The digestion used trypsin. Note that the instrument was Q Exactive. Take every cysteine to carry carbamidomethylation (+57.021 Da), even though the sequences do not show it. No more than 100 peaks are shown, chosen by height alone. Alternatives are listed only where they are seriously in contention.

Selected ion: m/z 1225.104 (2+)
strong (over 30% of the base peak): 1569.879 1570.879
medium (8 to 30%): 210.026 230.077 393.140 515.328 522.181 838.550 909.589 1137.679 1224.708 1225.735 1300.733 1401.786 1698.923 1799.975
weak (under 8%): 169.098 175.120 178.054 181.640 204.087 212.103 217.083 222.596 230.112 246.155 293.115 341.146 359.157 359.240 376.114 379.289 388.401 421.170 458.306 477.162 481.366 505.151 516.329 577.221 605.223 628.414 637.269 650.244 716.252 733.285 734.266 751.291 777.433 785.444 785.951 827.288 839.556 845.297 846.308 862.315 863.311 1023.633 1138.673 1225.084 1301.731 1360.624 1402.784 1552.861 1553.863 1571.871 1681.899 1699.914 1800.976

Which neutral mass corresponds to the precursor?
2448.193 Da = 2 × (m/z − 1.00728).

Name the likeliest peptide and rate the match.
1. DNYEQTEPATYNNAPLLGVLAR (0.99)

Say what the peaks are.
mz,ion
1569.879,y15
1570.879,y15 iso1
838.550,y8
1137.679,y11
1698.923,y16
1401.786,y13
1799.975,y17
515.328,y5
522.181,b4
230.077,b2
909.589,y9
1300.733,y12
393.140,b3
839.556,y8 iso1
1301.731,y12 iso1
1800.976,y17 iso1
293.115,YE internal
341.146,EQT-H2O internal
1699.914,y16 iso1
359.240,y3
1571.871,y15 iso2
733.285,b6-H2O
1552.861,y15-NH3
175.120,y1
734.266,b6-NH3
1402.784,y13 iso1
863.311,b7-NH3
628.414,y6
1023.633,y10
1553.863,y15-NH3 iso1
1138.673,y11 iso1
421.170,YEQ internal
862.315,b7-H2O
359.157,EQT internal
650.244,b5
212.103,QT-H2O internal
785.444,y15^2+
246.155,y2
1681.899,y16-NH3
751.291,b6
376.114,b3-NH3
785.951,y15^2+ iso1
230.112,QT internal
505.151,b4-NH3
516.329,y5 iso1
169.098,PA internal
458.306,y4

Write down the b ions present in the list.
b2, b3, b4, b5 and b6.

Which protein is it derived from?
Endoglucanase 19 (At4g11050, Q8L7I0), residues 467 to 488; the same sequence is also encoded elsewhere (other genes: 9).

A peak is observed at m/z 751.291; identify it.
That peak, m/z 751.291, is b6: the first 6 residues (DNYEQT), charge 1+.